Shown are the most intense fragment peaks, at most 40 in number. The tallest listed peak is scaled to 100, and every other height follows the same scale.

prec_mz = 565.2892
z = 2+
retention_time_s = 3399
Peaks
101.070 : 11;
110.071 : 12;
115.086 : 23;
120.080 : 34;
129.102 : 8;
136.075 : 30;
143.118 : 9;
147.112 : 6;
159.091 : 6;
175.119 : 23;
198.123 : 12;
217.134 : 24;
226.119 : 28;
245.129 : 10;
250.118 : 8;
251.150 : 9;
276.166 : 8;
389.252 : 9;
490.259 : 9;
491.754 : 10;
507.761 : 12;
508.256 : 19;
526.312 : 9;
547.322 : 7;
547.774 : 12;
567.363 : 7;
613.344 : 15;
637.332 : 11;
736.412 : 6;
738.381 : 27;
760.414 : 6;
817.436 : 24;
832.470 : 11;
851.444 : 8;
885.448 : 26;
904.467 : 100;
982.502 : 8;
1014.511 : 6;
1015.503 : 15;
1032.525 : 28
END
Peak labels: y1 (175.119); y2 (276.166); y3 (389.252); y4 (526.312); y5 (613.344); y6 (760.414); y7 (817.436); y8 (904.467); y9 (1032.525); b2 (226.119); y9-H2O (1014.511); y9-NH3 (1015.503); y9-H2O^2+ (507.761); y9-NH3^2+ (508.256); a2 (198.123); internal-HL (251.150); imm Q (101.070); imm H (110.071); imm F (120.080)
Peptide candidates:
#1 PQSGFSHLTR 0.99
Modifications: none | Error: -3.3 ppm | Share of listed intensity explained: 59% | Protein: Extracellular matrix protein 1 (ECM1, A0A6J2FGA4) | Species: Zalophus californianus | Observed mass: 1128.564 Da | Order taken from the database: none

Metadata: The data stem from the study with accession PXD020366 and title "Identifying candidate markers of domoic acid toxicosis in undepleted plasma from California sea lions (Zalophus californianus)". Sample species: Zalophus californianus. Conditions of this sample: material: plasma, undepleted. Digestion of the proteins employed trypsin. The instrument was Orbitrap Fusion Lumos.